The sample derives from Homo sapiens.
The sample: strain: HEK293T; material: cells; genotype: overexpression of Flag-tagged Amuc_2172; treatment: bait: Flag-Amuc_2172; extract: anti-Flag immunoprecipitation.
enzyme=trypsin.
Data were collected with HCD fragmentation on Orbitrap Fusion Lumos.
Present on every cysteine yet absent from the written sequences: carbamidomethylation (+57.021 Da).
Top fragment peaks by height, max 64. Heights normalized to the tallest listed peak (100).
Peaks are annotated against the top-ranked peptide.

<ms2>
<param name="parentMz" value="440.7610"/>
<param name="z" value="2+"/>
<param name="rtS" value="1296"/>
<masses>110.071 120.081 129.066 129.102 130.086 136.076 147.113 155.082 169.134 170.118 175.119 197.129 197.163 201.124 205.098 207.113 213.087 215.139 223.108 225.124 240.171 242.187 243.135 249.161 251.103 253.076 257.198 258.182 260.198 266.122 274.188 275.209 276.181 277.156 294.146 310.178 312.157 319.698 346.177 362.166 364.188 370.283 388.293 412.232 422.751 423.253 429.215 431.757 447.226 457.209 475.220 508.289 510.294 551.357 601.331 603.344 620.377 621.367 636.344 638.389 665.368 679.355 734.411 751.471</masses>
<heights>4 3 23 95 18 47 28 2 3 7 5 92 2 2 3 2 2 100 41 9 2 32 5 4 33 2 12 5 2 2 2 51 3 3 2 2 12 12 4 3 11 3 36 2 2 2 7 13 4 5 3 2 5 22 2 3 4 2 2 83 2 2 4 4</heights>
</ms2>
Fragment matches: {"147.113": "y1 +K", "275.209": "y2 +K", "388.293": "y3 +L", "551.357": "y4 +Y", "276.181": "y4^2", "638.389": "y5 +S", "319.698": "y5^2", "751.471": "y6 +I", "243.135": "b2 +EI", "734.411": "b6", "129.102": "y1-H2O", "130.086": "y1-NH3", "257.198": "y2-H2O", "258.182": "y2-NH3", "370.283": "y3-H2O", "620.377": "y5-H2O", "621.367": "y5-NH3", "225.124": "b2-H2O", "312.157": "b3-H2O", "475.220": "b4-H2O", "215.139": "a2", "431.757": "p-H2O^2", "201.124": "IS internal", "223.108": "SY-CO internal", "242.187": "LK internal", "249.161": "YL-CO internal", "251.103": "SY internal", "277.156": "YL internal", "346.177": "ISY-H2O internal", "364.188": "ISY internal", "136.076": "imm(Y)"}
Match: EISYLKK
Estimated probability: 99%
Modified residues: none; Chemical formula: C41H69N9O12; Theoretical neutral mass: 879.5066 Da; Error: +1.0 ppm; Bond coverage: 6 of 6; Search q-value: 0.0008; Protein: Poly [ADP-ribose] polymerase 1 (PARP1, P09874); Residues whose order the peaks leave open: none